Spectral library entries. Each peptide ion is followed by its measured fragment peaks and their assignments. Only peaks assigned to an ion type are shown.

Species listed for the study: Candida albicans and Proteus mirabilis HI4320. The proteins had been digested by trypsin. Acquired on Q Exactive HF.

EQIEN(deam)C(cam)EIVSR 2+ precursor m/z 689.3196
<peaks>
175.119 1.00 <y1>
240.097 0.87 <b2-H2O>
241.081 0.30 <b2-NH3>
258.109 0.47 <b2>
262.149 0.31 <y2>
474.303 0.22 <y4>
603.347 0.35 <y5>
763.372 0.62 <y6>
878.408 0.76 <y7>
1007.448 0.67 <y8>
1120.513 0.39 <y9>
</peaks>
Probability: 99%

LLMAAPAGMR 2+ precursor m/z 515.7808
<peaks>
158.092 0.25 <y1-NH3>
175.119 0.63 <y1>
199.181 1.00 <a2>
226.118 0.13 <int. PAG>
227.175 0.57 <b2>
240.134 0.11 <int. AAP>
274.122 0.18 <int. MAA>
434.218 0.09 <y4>
531.274 0.97 <y5>
602.308 0.38 <y6>
673.346 0.58 <y7>
804.387 0.87 <y8>
</peaks>
Probability: 99%

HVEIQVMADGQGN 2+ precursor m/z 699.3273
<peaks>
133.061 0.25 <y1>
173.055 0.49 <y2-NH3>
190.083 0.19 <y2>
209.139 0.42 <a2>
237.135 0.40 <b2>
341.218 1.00 <int. IQV>
348.168 0.33 <b3-H2O>
366.177 0.25 <b3>
451.268 0.15 <a4>
479.266 0.26 <b4>
607.322 0.41 <b5>
678.391 0.14 <a6>
706.391 0.35 <b6>
</peaks>
Probability: 99%

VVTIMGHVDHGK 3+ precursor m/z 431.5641
<peaks>
129.102 0.73 <y1-H2O>
130.087 0.30 <y1-NH3>
147.113 0.43 <y1>
171.149 1.00 <a2>
187.108 0.11 <y2-NH3>
199.145 0.22 <b2>
204.135 0.23 <y2>
326.127 0.18 <int. MGH>
341.192 0.45 <y3>
352.161 0.15 <int. HVD>
409.181 0.17 <int. GHVD>
456.218 0.22 <y4>
555.288 0.20 <y5>
749.370 0.33 <y7>
880.410 0.32 <y8>
</peaks>
Probability: 99%

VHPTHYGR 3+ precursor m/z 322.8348
<peaks>
136.076 0.24 <immonium Y>
157.109 0.07 <y1-H2O>
158.092 0.30 <y1-NH3>
171.113 0.25 <int. PT-CO>
175.119 0.97 <y1>
199.107 0.06 <int. PT>
209.140 0.24 <a2>
211.119 0.05 <int. TH-CO>
215.114 0.13 <y2-NH3>
232.140 0.31 <y2>
235.119 0.40 <int. HP>
237.134 0.37 <b2>
239.114 0.25 <int. TH>
266.635 0.22 <y4++>
273.134 0.15 <int. HY-CO>
301.129 0.16 <int. HY>
318.157 0.06 <int. HPT-H2O>
336.166 0.05 <int. HPT>
378.177 0.14 <y3-NH3>
395.204 1.00 <y3>
402.177 0.06 <int. THY>
515.241 0.06 <y4-NH3>
532.263 0.54 <y4>
615.299 0.06 <y5-H2O>
633.310 0.48 <y5>
730.364 0.12 <y6>
</peaks>
Probability: 99%